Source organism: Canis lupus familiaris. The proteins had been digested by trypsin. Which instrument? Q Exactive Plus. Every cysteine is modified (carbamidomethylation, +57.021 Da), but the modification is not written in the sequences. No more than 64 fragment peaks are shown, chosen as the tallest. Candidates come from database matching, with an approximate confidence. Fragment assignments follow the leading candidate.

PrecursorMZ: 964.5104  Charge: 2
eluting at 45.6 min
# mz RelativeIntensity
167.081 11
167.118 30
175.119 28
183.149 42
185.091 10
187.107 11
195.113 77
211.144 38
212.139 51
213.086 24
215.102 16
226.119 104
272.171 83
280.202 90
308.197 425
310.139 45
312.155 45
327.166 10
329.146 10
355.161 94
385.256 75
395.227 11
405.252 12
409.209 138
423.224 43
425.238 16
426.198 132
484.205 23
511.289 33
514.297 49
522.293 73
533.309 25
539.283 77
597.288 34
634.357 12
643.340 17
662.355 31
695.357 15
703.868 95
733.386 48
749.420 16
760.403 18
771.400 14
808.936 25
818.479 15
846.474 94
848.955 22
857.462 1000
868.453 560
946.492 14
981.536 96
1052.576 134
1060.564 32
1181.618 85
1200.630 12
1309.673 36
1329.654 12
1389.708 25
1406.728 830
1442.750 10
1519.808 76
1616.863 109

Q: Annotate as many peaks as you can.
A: y1 +R (175.119), y2 +P (272.171), y3 +L (385.256), y4 +E (514.297), y5 +E (643.340), y6 +Q (771.400), y7 +P (868.453), y8 +I (981.536), y9 +A (1052.576), y10 +E (1181.618), y11 +Q (1309.673), y12 +P (1406.728), y12(2+) (703.868), y13 +L (1519.808), y13(2+) (760.403), y14 +P (1616.863), y14(2+) (808.936), y15(2+) +P (857.462), b2 +VD (215.102), b3 +P (312.155), b4 +P (409.209), b5 +L (522.293), b10 (1060.564), y12-NH3 (1389.708), y12-NH3(2+) (695.357), y15-NH3(2+) (848.955), a2 (187.107), internal PP-CO (167.118), internal PL-CO (183.149), internal DP-CO (185.091), internal PP (195.113), internal PL (211.144), internal DP (213.086), internal PQ (226.119), internal PPL (308.197), internal DPP (310.139), internal QEA (329.146), internal PQE (355.161), internal PPLP (405.252), internal DPPL (423.224), internal PQEA (426.198), internal PQEE (484.205), internal PPLPQ (533.309), internal PQEAI (539.283), internal PQEEL (597.288), internal PPLPQE (662.355)

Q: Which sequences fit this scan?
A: VDPPLPQEAIPQEELPR
How sure: 99%